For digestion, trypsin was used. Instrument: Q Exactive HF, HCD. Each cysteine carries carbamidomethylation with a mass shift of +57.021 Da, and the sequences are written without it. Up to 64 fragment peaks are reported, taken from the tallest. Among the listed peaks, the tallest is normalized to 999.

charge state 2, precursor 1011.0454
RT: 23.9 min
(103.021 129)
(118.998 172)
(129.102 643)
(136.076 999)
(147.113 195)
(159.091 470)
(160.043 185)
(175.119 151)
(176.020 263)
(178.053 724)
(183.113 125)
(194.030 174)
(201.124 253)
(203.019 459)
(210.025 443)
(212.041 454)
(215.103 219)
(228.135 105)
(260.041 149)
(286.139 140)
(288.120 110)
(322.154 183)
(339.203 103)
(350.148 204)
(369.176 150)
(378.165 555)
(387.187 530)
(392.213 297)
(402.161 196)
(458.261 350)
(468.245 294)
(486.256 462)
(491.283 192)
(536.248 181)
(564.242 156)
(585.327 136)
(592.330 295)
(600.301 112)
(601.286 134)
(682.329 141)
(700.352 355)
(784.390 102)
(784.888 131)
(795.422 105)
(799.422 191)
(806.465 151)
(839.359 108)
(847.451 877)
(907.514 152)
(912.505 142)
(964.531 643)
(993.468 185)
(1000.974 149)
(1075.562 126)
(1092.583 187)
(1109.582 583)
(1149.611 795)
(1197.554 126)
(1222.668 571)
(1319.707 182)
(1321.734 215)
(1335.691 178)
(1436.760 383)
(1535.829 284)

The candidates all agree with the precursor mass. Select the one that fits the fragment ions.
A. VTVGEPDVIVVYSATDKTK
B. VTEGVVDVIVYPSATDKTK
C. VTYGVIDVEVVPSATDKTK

The answer is B. Counting the matched b and y ions gives 6 for A, 16 for B and 6 for C.

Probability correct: 98%
Fragment ions:
- y1, 147.113
- y4, 491.283
- y5, 592.330
- y8, 847.451
- y10, 1109.582
- y11, 1222.668
- y12, 1321.734
- y13, 1436.760
- y14, 1535.829
- b2, 201.124
- b4, 387.187
- b5, 486.256
- b6, 585.327
- b7, 700.352
- b8, 799.422
- b9, 912.505
- y1-18, 129.102
- b2-18, 183.113
- b4-18, 369.176
- b5-18, 468.245
- a5, 458.261
- internal VD, 215.103
- internal EGV, 286.139
- internal TEG, 288.120
- internal PSATDK, 600.301
- imm(Y), 136.076